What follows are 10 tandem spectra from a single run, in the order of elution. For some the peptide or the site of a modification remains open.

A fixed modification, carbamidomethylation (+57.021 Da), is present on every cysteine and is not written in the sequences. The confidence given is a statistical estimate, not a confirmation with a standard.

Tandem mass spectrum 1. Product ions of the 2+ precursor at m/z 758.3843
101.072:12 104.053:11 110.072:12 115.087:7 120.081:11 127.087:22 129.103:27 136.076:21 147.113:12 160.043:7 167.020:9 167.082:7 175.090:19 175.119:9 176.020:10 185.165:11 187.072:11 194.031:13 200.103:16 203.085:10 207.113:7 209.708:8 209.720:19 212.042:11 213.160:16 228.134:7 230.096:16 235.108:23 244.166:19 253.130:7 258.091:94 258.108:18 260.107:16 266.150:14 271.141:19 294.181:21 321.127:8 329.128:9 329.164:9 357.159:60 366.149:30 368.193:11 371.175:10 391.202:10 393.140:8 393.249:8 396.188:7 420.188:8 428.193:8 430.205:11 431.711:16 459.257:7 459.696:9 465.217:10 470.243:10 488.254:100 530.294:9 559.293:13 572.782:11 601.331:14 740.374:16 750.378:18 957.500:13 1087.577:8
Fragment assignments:
- 147.11: y1
- 244.17: y2
- 459.26: y5
- 530.29: y6
- 601.33: y7
- 957.50: y10
- 203.09: b2
- 260.11: b3
- 129.10: y1-H2O
- 175.09: a2
- 101.07: Q immonium
- 104.05: M immonium
Likeliest peptide: AMGEAVDQIAAGSAPK
Match confidence: 90%
Not ruled out: none in contention
Formula: C63H106N18O23S | Mass error: +9.3 ppm | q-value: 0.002 | Precursor neutral mass: 1514.754 Da

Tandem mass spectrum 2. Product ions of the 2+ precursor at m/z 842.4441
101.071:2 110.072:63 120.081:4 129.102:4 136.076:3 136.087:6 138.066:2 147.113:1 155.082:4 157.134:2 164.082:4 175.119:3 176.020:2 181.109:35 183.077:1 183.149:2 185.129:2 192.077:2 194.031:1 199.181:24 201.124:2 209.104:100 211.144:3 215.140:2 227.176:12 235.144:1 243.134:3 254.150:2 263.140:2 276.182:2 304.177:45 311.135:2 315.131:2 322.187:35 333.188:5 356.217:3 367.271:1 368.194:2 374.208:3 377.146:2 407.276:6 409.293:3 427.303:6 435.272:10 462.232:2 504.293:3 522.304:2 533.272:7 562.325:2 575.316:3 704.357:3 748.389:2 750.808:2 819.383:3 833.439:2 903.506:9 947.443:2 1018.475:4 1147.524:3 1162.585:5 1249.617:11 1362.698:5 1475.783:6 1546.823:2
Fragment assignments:
- 562.33: y5
- 903.51: y8
- 1162.59: y11
- 1249.62: y12
- 1362.70: y13
- 1475.78: y14
- 1546.82: y15
- 209.10: b2
- 322.19: b3
- 435.27: b4
- 522.30: b5
- 748.39: b14++
- 304.18: b3-H2O
- 504.29: b5-H2O
- 181.11: a2
- 407.28: a4
- 833.44: precursor-H2O++
- 157.13: int. AL-CO
- 183.15: int. PL-CO
- 185.13: int. AL
- 199.18: int. LI-CO
- 201.12: int. IS
- 211.14: int. PL
- 227.18: int. LI
- 235.14: int. YV-CO
- 263.14: int. YV
- 374.21: int. PLY
- 101.07: Q immonium
- 110.07: H immonium
- 136.08: Y immonium
Likeliest peptide: HALISGSDQGRPLYVA
Match confidence: 99%
Not ruled out: none in contention
Formula: C74H118N22O23 | Mass error: -0.2 ppm | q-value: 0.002 | Precursor neutral mass: 1682.874 Da

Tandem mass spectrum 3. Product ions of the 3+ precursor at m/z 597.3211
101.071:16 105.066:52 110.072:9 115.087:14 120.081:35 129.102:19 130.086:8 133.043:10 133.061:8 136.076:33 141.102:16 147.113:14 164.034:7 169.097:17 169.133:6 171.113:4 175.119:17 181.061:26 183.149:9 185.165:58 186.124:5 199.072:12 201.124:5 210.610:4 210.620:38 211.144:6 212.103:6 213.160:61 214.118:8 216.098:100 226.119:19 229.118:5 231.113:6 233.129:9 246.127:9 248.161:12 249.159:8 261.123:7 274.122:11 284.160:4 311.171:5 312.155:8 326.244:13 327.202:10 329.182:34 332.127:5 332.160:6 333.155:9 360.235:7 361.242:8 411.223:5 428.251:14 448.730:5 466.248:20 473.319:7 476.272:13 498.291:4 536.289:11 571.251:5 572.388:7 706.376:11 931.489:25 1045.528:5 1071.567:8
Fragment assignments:
- 175.12: y1
- 360.24: y3
- 473.32: y4
- 572.39: y5
- 1071.57: y9
- 536.29: y9++
- 169.10: b2
- 332.16: b3
- 141.10: a2
- 101.07: Q immonium
- 133.04: C(cam) immonium
- 136.08: Y immonium
Likeliest peptide: APYLCLPNCQVLGKR at M+1
Match confidence: 70%
Not ruled out: other, probability 30%
Precursor neutral mass: 1788.941 Da (M+1 peak)

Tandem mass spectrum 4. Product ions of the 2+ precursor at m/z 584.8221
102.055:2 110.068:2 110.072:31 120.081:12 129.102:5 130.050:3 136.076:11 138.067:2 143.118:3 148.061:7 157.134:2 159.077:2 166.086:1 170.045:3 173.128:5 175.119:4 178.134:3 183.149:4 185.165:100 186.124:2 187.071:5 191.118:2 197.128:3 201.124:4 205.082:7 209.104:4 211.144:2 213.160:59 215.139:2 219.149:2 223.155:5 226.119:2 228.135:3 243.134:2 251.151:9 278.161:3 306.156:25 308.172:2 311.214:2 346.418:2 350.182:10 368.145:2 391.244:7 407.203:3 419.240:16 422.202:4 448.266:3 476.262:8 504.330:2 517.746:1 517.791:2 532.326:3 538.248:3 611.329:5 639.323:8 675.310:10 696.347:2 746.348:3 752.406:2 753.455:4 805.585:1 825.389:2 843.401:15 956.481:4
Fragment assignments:
- 148.06: y1
- 205.08: y2
- 368.15: y3
- 538.25: y5
- 675.31: y6
- 746.35: y7
- 843.40: y8
- 422.20: y8++
- 956.48: y9
- 213.16: b2
- 130.05: y1-H2O
- 187.07: y2-H2O
- 825.39: y8-H2O
- 185.17: a2
- 183.15: int. IP-CO
- 209.10: int. AH
- 211.14: int. IP
- 223.16: int. HL-CO
- 251.15: int. HL
- 306.16: int. PAH
- 308.17: int. HLG
- 419.24: int. IPAH
- 476.26: int. PAHLG
- 639.32: int. PAHLGY
- 102.06: E immonium
- 110.07: H immonium
- 136.08: Y immonium
Likeliest peptide: LVIPAHLGYGE
Match confidence: 99%
Not ruled out: none in contention
Formula: C55H85N13O15 | Mass error: +0.7 ppm | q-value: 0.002 | Precursor neutral mass: 1167.630 Da

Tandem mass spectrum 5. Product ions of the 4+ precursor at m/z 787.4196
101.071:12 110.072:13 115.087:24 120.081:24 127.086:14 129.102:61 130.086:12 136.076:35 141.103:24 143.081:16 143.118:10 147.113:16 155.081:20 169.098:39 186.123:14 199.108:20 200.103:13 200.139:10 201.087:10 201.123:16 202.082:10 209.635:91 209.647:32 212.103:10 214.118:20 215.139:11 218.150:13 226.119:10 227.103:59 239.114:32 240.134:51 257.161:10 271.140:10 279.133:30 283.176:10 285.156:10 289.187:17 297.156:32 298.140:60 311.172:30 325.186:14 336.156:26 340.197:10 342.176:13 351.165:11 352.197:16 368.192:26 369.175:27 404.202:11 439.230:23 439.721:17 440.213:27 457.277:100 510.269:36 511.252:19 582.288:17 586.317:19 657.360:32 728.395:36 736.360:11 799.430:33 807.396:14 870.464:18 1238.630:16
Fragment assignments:
- 147.11: y1
- 218.15: y2
- 289.19: y3
- 457.28: y5
- 586.32: y6
- 657.36: y7
- 728.40: y8
- 799.43: y9
- 870.46: y10
- 1238.63: y14
- 129.10: y1-H2O
- 130.09: y1-NH3
- 200.14: y2-H2O
- 201.12: y2-NH3
- 325.19: b3-H2O
- 200.10: int. GAA
- 214.12: int. AAA
- 240.13: int. AAP
- 271.14: int. NVG
- 285.16: int. AAAA
- 297.16: int. GAAP
- 298.14: int. APE
- 311.17: int. AAPA
- 368.19: int. PAAGA
- 369.18: int. AAPE
- 439.23: int. PAAGAA
- 440.21: int. PEAAA
- 511.25: int. PEAAAA
Likeliest peptide: VKDLLSNVGSSVGAAPAAGAAAPEAAAAAAEPAAAK at M+1
Match confidence: 90%
Not ruled out: none in contention
Formula: C135H225N39O47 | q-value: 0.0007 | Precursor neutral mass: 3145.649 Da (M+1 peak)

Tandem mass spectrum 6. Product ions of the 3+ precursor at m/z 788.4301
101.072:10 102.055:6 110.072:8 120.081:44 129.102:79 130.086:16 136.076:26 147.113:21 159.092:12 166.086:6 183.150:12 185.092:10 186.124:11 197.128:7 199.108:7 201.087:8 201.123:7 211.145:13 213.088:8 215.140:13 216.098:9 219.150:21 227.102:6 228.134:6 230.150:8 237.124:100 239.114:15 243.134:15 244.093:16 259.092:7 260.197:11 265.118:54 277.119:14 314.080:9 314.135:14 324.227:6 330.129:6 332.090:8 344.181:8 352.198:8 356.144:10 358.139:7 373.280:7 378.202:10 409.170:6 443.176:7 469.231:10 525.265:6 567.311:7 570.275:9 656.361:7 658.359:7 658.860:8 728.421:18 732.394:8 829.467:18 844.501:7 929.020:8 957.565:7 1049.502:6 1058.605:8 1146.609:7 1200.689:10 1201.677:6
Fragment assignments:
- 147.11: y1
- 260.20: y2
- 373.28: y3
- 728.42: y6
- 829.47: y7
- 957.57: y8
- 1058.61: y9
- 1200.69: y11
- 265.12: b2
- 378.20: b3
- 1049.50: b9
- 525.27: b9++
- 129.10: y1-H2O
- 130.09: y1-NH3
- 237.12: a2
- 356.14: int. PEE
- 469.23: int. PEEL
- 102.06: E immonium
- 136.08: Y immonium
Likeliest peptide: TYLEGKLDEIAATKTPEELIK at M+1
Match confidence: 99%
Not ruled out: none in contention
Formula: C106H176N24O36 | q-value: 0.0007 | Precursor neutral mass: 2362.268 Da (M+1 peak)

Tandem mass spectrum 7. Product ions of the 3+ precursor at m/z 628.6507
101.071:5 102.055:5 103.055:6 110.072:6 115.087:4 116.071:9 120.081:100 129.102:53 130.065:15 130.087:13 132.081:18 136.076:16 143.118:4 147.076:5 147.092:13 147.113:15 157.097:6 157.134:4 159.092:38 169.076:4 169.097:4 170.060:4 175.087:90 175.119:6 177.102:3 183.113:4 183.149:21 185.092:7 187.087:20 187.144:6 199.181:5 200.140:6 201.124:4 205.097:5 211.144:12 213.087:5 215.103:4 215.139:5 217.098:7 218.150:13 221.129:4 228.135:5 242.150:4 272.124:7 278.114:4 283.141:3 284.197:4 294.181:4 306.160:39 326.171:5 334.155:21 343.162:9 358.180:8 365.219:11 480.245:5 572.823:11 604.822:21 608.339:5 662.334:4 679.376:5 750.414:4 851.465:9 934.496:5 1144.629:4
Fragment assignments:
- 147.11: y1
- 218.15: y2
- 365.22: y3
- 183.11: y3++
- 480.25: y4
- 608.34: y5
- 679.38: y6
- 750.41: y7
- 851.47: y8
- 604.82: y11++
- 662.33: y12++
- 334.16: b2
- 129.10: y1-H2O
- 130.09: y1-NH3
- 200.14: y2-H2O
- 201.12: y2-NH3
- 934.50: y9-CH4SO
- 572.82: y11-CH4SO++
- 306.16: a2
- 157.10: int. GV
- 183.15: int. PL-CO
- 185.09: int. DP-CO
- 211.14: int. PL
- 213.09: int. DP
- 215.10: int. VD
- 228.14: int. AGV
- 272.12: int. GVD
- 326.17: int. DPL
- 343.16: int. AGVD
- 358.18: int. PLM(+15.99)
- 120.08: F immonium
- 159.09: W immonium
Likeliest peptide: FWAGVDPLM(+15.99)TAAKDFAK
Match confidence: 90%
Not ruled out: FWAGVDP(+15.99)LMTAAKDFAK, probability 5%
Formula: C88H130N20O24S | Mass error: +0.8 ppm | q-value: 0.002 | Precursor neutral mass: 1882.930 Da

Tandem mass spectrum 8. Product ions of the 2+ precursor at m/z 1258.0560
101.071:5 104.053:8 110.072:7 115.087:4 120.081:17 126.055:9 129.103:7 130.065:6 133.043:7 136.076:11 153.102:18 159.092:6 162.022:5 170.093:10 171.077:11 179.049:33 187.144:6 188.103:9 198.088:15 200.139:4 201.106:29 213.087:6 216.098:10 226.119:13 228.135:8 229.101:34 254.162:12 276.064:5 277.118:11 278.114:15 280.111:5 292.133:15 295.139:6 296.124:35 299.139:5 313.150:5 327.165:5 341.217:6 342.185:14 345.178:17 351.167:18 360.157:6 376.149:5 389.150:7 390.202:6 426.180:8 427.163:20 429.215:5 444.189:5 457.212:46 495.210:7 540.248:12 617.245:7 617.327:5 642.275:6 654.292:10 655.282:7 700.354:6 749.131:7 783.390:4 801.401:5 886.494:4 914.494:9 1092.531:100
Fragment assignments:
- 179.05: y1
- 292.13: y2
- 1092.53: y8
- 216.10: b2
- 313.15: b3
- 444.19: b4
- 198.09: b2-H2O
- 295.14: b3-H2O
- 296.12: b3-NH3
- 426.18: b4-H2O
- 427.16: b4-NH3
- 540.25: b5-NH3
- 654.29: b6-H2O
- 655.28: b6-NH3
- 101.07: a1
- 188.10: a2
- 201.11: int. PM-CO
- 213.09: int. DP
- 229.10: int. PM
- 254.16: int. PR
- 276.06: int. DC
- 277.12: int. FE
- 342.19: int. PML
- 360.16: int. MLD
- 389.15: int. LDC
- 429.22: int. SPML
- 457.21: int. PMLD
- 617.25: int. PMLDC
- 700.35: int. PRPYW
- 801.40: int. PRPYWT
- 104.05: M immonium
- 120.08: F immonium
- 133.04: C(cam) immonium
- 136.08: Y immonium
- 159.09: W immonium
Likeliest peptide: QSPMLDCFETVDPRPYWTIC
Match confidence: 90%
Not ruled out: none in contention
Formula: C111H163N27O34S3 | Mass error: -1.7 ppm | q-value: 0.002 | Precursor neutral mass: 2514.097 Da

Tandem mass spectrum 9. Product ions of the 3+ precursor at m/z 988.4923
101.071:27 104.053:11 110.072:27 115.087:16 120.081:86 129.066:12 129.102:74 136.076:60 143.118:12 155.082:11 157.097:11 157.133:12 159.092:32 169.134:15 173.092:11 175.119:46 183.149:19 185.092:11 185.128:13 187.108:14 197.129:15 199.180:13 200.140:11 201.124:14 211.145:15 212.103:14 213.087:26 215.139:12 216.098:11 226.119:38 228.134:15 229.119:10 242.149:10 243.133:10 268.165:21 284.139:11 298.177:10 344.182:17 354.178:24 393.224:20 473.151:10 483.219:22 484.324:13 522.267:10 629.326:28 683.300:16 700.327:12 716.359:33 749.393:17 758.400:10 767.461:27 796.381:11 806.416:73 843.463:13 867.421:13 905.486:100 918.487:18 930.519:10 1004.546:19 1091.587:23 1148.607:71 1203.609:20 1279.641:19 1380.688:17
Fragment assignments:
- 175.12: y1
- 393.22: y3
- 522.27: y4
- 749.39: y6
- 806.42: y7
- 905.49: y8
- 1004.55: y9
- 1091.59: y10
- 1148.61: y11
- 1279.64: y12
- 1380.69: y13
- 629.33: b6
- 716.36: b7
- 796.38: b8-NH3
- 129.10: int. VG-CO
- 155.08: int. AT-H2O
- 157.10: int. VG
- 157.13: int. AL-CO
- 173.09: int. AT
- 185.09: int. SP
- 185.13: int. AL
- 187.11: int. SV
- 200.14: int. NL-CO
- 201.12: int. LS
- 215.14: int. LE-CO
- 226.12: int. PQ
- 228.13: int. NL
- 242.15: int. QL
- 243.13: int. LE
- 298.18: int. LSP
- 354.18: int. PQQ
- 483.22: int. PQQE
- 683.30: int. PQQEEA
- 101.07: Q immonium
- 104.05: M immonium
- 120.08: F immonium
Likeliest peptide: SKGDQLSPQQEEALATMGSVVGNLEFAR at M+1
Match confidence: 90%
Not ruled out: none in contention
Formula: C125H204N36O45S | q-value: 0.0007 | Precursor neutral mass: 2962.455 Da (M+1 peak)

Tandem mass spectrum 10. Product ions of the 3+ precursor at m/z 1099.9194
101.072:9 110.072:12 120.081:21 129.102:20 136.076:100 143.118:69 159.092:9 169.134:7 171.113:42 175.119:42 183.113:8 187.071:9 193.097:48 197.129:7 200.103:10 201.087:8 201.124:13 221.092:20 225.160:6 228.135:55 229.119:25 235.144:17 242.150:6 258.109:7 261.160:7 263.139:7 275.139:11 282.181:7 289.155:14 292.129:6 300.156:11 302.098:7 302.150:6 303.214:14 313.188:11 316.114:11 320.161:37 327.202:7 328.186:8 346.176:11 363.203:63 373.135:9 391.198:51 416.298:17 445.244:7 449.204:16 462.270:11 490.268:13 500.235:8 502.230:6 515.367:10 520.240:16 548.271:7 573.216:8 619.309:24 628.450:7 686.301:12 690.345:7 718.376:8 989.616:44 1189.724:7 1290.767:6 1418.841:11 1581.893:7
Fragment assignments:
- 175.12: y1
- 303.21: y2
- 416.30: y3
- 515.37: y4
- 628.45: y5
- 989.62: y8
- 1189.72: y10
- 1418.84: y13
- 1581.89: y14
- 171.11: b2
- 228.14: b3
- 391.20: b4
- 490.27: b5
- 619.31: b6
- 718.38: b7
- 143.12: a2
- 363.20: a4
- 462.27: a5
- 183.11: int. SL-H2O
- 187.07: int. GE
- 193.10: int. GY-CO
- 200.10: int. AQ
- 201.09: int. AE
- 201.12: int. SL
- 221.09: int. GY
- 229.12: int. VE
- 235.14: int. YV-CO
- 242.15: int. QL
- 258.11: int. AGE
- 263.14: int. YV
- 292.13: int. YGA
- 300.16: int. EVA
- 302.10: int. GED
- 313.19: int. LAQ
- 316.11: int. EDA
- 320.16: int. VGY
- 328.19: int. VEV
- 373.14: int. AGED
- 449.20: int. GYVE
- 101.07: Q immonium
- 136.08: Y immonium
Likeliest peptide: AVGYVEVAGEDAELAQLYGATSLPTYLVIKR at M+1
Match confidence: 99%
Not ruled out: none in contention
Formula: C150H238N36O47 | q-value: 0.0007 | Precursor neutral mass: 3296.736 Da (M+1 peak)

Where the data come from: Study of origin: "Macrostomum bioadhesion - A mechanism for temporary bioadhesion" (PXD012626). The sample material stems from Macrostomum lignano. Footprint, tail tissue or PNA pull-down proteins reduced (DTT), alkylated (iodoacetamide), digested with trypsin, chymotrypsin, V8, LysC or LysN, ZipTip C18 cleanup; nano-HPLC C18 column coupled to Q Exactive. Sample details: strain: DV1. The digestion used trypsin. Tandem mass spectra were obtained on Q Exactive by means of HCD fragmentation.